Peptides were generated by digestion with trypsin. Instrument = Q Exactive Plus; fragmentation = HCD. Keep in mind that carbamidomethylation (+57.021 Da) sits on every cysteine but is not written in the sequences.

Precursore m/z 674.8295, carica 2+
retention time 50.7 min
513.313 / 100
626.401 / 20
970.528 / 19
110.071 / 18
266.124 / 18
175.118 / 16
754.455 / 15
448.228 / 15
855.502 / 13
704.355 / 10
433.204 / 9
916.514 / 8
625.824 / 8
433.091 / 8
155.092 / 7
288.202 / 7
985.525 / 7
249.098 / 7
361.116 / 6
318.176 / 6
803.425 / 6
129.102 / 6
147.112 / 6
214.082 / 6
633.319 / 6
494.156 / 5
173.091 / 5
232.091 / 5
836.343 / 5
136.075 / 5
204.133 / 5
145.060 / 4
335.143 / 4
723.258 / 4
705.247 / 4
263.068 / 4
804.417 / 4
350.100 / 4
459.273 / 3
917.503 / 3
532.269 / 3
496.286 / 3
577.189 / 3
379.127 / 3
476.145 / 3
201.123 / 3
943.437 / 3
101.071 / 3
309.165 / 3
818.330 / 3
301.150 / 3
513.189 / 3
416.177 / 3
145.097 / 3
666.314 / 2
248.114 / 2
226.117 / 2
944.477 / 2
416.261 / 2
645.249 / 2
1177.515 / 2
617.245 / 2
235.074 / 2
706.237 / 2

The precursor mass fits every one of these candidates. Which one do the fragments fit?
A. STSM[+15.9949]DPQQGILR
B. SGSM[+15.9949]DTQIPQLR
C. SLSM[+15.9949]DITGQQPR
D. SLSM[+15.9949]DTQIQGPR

Option: B; peptide: SGSM[+15.9949]DTQIPQLR. Matched b and y fragment ions: 2 for A, 14 for B, 2 for C and 2 for D.

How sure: high
Fragment assignments: 101.071 -> immonium Q; 145.060 -> b2; 175.118 -> y1; 214.082 -> b3-H2O; 226.117 -> internal-PQ; 232.091 -> b3; 235.074 -> internal-SM[+15.9949]; 263.068 -> internal-M[+15.9949]D; 288.202 -> y2; 350.100 -> internal-SM[+15.9949]D; 361.116 -> b4-H2O; 379.127 -> b4; 416.261 -> y3; 476.145 -> b5-H2O; 494.156 -> b5; 496.286 -> y4-NH3; 513.313 -> y4; 577.189 -> b6-H2O; 626.401 -> y5; 666.314 -> parent-NH3^2; 705.247 -> b7-H2O; 706.237 -> b7-NH3; 723.258 -> b7; 754.455 -> y6; 818.330 -> b8-H2O; 836.343 -> b8; 855.502 -> y7; 970.528 -> y8